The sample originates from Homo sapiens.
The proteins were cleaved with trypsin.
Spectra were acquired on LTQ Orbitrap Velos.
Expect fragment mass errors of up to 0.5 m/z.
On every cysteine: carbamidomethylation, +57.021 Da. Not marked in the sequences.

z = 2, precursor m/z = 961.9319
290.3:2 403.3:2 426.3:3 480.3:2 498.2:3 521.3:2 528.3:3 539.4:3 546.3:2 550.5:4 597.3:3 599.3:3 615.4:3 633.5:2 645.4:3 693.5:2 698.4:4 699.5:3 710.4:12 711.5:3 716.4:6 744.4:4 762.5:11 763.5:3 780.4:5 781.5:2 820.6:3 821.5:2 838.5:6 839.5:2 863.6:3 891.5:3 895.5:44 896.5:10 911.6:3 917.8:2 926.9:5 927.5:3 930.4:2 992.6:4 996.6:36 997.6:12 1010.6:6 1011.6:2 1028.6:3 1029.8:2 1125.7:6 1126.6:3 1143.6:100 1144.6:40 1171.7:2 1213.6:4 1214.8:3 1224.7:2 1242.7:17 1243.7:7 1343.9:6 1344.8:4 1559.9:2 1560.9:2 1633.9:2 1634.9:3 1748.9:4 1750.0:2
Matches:
- FSES[+27.9949]TTVFTGQCFIDR (confidence 0.30)
- [+27.9949]-FSESTTVFTGQCFIDR (confidence 0.25)
- FSEST[+27.9949]TVFTGQCFIDR (confidence 0.25)
- FS[+27.9949]ESTTVFTGQCFIDR (confidence 0.05)
- another sequence or form (confidence 0.15)
Source protein: Avidin (AVD, P02701)
Location: 96-111
Precursor neutral mass: 1921.849 Da
What each peak is (top candidate):
290.3	y2
403.3	y3
550.5	y4
693.5	y5-NH3
710.4	y5
711.5	y5 isotope
762.5	b7-H2O
763.5	b7-H2O isotope
780.4	b7
781.5	b7 isotope
838.5	y6
839.5	y6 isotope
895.5	y7
896.5	y7 isotope
927.5	b8
996.6	y8
997.6	y8 isotope
1010.6	b9-H2O
1028.6	b9
1029.8	b9 isotope
1125.7	y9-H2O
1143.6	y9
1144.6	y9 isotope
1213.6	b11
1214.8	b11 isotope
1224.7	y10-H2O
1242.7	y10
1243.7	y10 isotope
1343.9	y11
1344.8	y11 isotope
1559.9	y13
1560.9	y13 isotope
1633.9	b14
1748.9	b15
1750.0	b15 isotope